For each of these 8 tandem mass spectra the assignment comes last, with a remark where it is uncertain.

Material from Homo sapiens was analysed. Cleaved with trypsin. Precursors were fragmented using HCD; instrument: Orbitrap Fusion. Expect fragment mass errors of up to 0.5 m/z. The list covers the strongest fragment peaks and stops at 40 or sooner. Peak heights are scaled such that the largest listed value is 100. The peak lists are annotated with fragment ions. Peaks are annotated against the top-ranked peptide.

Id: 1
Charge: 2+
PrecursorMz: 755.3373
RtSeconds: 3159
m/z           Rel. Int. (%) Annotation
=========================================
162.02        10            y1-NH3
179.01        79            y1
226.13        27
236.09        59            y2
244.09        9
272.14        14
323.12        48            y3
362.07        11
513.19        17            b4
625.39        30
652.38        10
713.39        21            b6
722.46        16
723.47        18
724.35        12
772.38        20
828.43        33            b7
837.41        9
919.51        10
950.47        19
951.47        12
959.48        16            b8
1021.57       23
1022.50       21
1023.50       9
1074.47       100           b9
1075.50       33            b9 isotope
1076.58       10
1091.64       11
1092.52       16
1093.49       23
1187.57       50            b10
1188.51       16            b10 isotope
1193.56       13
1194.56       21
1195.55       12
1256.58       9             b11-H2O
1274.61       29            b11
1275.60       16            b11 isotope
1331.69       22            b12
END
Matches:
1. NRIETVDMDISGC(+57.02), 0.99
Cleavages seen: 8 of 12
Protein match: Leucine-rich repeat-containing protein 7 (LRRC7, Q96NW7)
Residues: 240-252

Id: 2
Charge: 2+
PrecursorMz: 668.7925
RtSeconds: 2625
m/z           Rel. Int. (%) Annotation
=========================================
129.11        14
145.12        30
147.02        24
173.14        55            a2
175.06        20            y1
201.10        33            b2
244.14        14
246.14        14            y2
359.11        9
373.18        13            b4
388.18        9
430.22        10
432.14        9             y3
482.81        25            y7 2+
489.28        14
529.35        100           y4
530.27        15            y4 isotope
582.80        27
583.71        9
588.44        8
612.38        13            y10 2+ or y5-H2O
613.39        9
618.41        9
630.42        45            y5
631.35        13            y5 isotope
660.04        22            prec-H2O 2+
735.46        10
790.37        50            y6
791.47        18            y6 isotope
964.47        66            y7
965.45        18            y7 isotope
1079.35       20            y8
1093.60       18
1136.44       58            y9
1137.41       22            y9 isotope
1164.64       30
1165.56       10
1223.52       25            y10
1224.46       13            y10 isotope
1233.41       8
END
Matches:
1. LSGDC(+71.04)C(+57.02)TPWAR, 0.90
Cleavages seen: 10 of 10
Protein match: Leucine-rich repeat-containing protein 7 (LRRC7, Q96NW7)
Residues: 499-509

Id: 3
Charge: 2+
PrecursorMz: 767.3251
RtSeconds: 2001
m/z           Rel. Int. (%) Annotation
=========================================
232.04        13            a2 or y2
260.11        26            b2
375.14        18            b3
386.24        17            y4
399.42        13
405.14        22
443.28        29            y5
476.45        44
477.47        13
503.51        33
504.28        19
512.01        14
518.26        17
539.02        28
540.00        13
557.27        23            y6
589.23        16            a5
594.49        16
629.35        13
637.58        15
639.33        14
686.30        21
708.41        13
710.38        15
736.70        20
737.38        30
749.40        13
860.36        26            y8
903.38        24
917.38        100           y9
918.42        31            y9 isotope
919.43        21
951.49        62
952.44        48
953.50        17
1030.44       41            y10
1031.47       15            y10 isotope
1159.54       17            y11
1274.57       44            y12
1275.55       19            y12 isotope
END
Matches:
1. VC(+57.02)DELGC(+57.02)E(+14.02)NGPGGR, 0.85
Cleavages seen: 8 of 13
Protein match: ATP-dependent RNA helicase DHX29 (DHX29, Q7Z478)
Residues: 642-655

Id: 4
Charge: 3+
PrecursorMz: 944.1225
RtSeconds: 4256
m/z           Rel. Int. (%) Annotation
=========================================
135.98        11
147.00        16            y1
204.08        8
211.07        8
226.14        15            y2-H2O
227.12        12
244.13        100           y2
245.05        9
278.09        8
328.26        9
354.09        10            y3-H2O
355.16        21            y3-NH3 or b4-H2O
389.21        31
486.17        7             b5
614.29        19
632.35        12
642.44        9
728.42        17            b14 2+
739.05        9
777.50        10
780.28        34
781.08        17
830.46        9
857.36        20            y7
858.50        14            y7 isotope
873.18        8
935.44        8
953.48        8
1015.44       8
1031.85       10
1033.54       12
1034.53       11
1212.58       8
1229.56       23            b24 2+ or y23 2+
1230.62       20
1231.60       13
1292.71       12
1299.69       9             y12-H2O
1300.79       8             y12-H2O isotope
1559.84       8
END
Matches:
1. GEADLFDSGDIFSTGTGSQSVERTKPK selected as M+1, 0.60

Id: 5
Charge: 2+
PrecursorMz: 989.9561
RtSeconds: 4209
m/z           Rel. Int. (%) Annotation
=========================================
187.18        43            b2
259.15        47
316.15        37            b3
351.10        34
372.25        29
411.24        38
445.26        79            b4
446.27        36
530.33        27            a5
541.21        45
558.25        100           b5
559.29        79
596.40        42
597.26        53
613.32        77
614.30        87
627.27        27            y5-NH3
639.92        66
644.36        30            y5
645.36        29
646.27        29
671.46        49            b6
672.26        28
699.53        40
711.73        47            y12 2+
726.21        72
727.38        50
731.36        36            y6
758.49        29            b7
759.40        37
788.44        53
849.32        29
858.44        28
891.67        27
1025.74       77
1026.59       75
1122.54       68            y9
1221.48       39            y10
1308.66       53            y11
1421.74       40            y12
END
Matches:
1. GEEEIISVLDYSHC(+57.02)SLQ, 0.99
Cleavages seen: 9 of 16
Protein match: Leucine-rich repeat-containing protein 7 (LRRC7, Q96NW7)
Residues: 19-35

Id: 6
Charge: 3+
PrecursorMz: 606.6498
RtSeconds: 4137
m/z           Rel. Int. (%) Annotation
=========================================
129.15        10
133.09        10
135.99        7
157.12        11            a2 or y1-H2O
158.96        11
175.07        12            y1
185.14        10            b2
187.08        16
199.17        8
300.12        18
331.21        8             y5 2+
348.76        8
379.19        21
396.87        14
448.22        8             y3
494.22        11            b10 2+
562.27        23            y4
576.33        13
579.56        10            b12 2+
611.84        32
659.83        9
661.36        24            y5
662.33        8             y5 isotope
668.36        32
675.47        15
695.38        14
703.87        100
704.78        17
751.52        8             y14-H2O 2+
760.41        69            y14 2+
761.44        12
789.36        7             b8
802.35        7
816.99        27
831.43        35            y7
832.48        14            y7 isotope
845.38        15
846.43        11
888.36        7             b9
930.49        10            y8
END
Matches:
1. AINC(+71.04)ATSGVVGLVNC(+57.02)LR, 0.65

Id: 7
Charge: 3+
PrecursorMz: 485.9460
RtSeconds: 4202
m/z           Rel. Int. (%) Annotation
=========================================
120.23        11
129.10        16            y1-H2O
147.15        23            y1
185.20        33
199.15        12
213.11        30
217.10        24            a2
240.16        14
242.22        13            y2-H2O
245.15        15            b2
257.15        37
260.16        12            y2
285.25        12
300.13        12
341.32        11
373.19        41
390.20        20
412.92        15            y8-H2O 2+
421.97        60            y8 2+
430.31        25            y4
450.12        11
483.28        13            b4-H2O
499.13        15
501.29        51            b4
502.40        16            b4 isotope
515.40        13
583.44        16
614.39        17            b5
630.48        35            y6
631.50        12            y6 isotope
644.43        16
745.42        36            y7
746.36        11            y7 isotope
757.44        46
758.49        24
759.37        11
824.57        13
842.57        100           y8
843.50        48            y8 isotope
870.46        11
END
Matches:
1. MLQQLPDSIGLLK, 0.99
Cleavages seen: 8 of 12
Protein match: Leucine-rich repeat-containing protein 7 (LRRC7, Q96NW7)
Residues: 264-276

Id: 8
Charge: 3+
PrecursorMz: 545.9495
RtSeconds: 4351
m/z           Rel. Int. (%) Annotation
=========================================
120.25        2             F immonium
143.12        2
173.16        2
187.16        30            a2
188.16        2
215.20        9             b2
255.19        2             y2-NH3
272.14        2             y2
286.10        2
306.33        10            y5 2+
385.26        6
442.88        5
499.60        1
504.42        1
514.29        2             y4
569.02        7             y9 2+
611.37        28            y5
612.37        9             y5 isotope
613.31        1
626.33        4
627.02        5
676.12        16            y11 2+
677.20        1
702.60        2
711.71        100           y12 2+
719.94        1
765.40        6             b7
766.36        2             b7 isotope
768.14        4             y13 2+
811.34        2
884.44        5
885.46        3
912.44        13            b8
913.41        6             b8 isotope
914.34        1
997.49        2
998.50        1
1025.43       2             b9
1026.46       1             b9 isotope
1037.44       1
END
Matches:
1. TLAVDENFLPELPR with a sodium ion in place of a proton (+21.982 Da); the site is not settled, 0.90
Protein match: Leucine-rich repeat-containing protein 7 (LRRC7, Q96NW7)
Residues: 326-339